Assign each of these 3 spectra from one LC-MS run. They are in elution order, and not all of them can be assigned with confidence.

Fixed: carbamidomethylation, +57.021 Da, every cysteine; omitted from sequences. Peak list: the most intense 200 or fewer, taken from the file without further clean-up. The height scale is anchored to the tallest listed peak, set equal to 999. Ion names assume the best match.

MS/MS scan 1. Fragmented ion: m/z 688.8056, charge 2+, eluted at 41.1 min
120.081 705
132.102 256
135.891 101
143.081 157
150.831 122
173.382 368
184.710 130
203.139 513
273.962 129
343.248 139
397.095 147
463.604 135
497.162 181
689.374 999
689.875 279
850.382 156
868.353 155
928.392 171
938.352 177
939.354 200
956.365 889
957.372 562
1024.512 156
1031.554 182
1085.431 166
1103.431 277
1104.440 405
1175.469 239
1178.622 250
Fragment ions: none
Peptide: no peptide assigned

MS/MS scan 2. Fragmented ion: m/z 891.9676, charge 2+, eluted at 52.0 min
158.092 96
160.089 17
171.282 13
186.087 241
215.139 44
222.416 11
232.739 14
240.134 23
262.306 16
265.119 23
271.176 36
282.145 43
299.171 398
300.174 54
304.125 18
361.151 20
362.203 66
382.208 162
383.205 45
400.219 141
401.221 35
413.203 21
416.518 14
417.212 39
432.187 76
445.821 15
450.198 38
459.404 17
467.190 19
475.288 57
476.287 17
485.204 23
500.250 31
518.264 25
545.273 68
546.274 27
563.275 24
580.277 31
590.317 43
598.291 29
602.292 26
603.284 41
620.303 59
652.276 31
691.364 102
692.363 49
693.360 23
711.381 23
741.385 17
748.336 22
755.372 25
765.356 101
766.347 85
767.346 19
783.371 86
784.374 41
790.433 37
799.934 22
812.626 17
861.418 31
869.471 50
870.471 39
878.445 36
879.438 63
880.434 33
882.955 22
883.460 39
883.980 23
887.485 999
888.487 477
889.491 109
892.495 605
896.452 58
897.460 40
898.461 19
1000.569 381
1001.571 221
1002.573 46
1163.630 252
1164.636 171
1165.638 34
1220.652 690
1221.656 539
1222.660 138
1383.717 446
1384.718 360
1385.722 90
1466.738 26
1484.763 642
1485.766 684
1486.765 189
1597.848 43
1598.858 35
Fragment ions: none
Peptide: unidentified

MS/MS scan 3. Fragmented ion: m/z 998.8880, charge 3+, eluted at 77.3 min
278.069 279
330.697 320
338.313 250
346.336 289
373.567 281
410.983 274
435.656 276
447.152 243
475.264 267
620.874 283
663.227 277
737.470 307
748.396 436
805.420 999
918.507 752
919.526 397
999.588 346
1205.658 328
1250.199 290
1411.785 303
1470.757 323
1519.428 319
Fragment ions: 475.264 is y4; 748.396 is y7 +ATT; 805.420 is y8 +G; 918.507 is y9 +I; 1205.658 is y12 +SSL; 737.470 is b8
Peptide: ALGPVSVLVYLAGLTSTFSSLIGATTAQTR (prob. 0.60)

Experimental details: Species of origin: Ferrimicrobium acidiphilum DSM 19497. The sample: strain: DSM 19497; material: cells. Proteolysis was carried out with trypsin. For these measurements the instrument was Orbitrap Fusion and fragmentation was done by HCD.